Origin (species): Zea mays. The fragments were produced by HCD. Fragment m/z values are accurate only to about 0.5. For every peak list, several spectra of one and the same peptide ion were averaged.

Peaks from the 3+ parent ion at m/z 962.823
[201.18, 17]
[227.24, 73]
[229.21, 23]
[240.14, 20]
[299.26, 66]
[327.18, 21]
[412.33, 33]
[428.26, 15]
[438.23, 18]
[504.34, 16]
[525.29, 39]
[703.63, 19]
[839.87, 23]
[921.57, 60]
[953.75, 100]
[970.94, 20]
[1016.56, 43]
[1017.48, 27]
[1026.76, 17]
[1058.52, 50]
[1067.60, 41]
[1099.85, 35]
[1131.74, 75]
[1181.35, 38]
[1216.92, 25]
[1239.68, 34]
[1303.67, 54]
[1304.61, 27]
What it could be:
#1 IILNAVEQ[Deamidated]VGGIYLVTADHGNAEDM[Oxidation]VK 60%
#2 IILNAVEQVGGIYLVTADHGN[Deamidated]AEDM[Oxidation]VK 25%
Localization is not certain.
Assignments (first sequence): 227.24 b2, 229.21 y2-NH3, 525.29 b5, 839.87 y15++, 953.75 y18++, 1016.56 y9, 1017.48 y9 isotope, 1067.60 y20++, 1131.74 y10, 1181.35 b23-H2O++ or y22++, 1216.92 y23++, 1303.67 y12, 1304.61 y12 isotope